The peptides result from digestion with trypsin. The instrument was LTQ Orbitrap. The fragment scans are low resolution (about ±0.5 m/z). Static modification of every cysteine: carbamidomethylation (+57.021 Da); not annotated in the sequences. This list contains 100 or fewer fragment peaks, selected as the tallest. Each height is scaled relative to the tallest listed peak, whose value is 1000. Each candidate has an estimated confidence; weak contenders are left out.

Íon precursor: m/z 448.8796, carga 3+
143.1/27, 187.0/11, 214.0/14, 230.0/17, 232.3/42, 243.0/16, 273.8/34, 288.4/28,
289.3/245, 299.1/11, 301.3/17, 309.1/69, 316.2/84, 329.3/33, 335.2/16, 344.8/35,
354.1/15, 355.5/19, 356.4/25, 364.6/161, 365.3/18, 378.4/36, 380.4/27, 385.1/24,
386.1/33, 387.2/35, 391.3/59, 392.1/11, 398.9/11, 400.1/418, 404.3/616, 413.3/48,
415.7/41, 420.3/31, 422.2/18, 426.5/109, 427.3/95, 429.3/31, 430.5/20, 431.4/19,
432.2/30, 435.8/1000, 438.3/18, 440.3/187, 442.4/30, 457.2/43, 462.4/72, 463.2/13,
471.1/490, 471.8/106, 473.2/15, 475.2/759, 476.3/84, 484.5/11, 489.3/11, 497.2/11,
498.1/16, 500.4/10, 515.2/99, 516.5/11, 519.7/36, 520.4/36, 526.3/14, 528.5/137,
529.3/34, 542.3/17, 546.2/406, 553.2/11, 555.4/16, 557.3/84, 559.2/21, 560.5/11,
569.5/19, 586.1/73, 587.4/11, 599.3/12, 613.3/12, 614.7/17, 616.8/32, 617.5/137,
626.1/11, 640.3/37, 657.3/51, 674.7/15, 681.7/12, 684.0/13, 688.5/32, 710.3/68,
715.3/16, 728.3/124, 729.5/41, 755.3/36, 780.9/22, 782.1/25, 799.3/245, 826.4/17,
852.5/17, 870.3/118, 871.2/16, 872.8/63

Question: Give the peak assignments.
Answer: 232.3 -> y2 +GR | 289.3 -> y3 +G | 404.3 -> y4 +D | 475.2 -> y5 +A | 546.2 -> y6 +A | 617.5 -> y7 +A | 688.5 -> y8 +A | 344.8 -> y8^2+ | 380.4 -> y9^2+ +A | 415.7 -> y10^2+ +A | 316.2 -> b4 | 657.3 -> b9 | 329.3 -> b9^2+ | 728.3 -> b10 +A | 364.6 -> b10^2+ | 799.3 -> b11 +A | 400.1 -> b11^2+ | 870.3 -> b12 +A | 435.8 -> b12^2+ | 471.1 -> b13^2+ +A | 557.3 -> b15^2+ +DG | 457.2 -> y5-H2O | 515.2 -> b7 or y13^2+ | 476.3 -> y5 isotope | 871.2 -> b12 isotope

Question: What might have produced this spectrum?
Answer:
* GGNSGAAAAAAAADGGR: confident, 99%

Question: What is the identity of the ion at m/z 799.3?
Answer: Ion b11 is the peak at m/z 799.3: the first 11 residues (GGNSGAAAAAA), charge 1+.

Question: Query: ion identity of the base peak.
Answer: m/z 435.8 represents b12^2+, namely the first 12 residues (GGNSGAAAAAAA), charge 2+.